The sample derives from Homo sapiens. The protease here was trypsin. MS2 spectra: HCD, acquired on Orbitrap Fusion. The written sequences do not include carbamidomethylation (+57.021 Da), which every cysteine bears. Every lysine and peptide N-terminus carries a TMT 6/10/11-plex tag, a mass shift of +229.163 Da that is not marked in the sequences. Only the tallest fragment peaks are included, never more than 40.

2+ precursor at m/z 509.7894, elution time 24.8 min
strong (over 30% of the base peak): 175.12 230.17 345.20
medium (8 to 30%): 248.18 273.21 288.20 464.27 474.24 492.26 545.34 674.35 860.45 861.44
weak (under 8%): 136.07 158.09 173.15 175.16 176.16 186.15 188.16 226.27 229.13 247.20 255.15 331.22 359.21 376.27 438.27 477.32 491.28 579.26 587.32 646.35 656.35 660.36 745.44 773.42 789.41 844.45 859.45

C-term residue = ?
R (arginine).

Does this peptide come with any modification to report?
No, there is none to report.

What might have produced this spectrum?
EDLSVAR - near certain, 99%

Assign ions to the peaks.
175.12 [y1] | 545.34 [y5] | 660.36 [y6] | 359.21 [b1] | 474.24 [b2] | 587.32 [b3] | 674.35 [b4] | 773.42 [b5] | 844.45 [b6] | 158.09 [y1-NH3] | 229.13 [y2-NH3] | 656.35 [b4-H2O] | 331.22 [a1] | 230.17 [intact tag]

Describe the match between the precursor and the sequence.
The error is -1.5 ppm, given a calculated m/z of 509.7902.

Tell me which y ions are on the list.
y1, y5 and y6.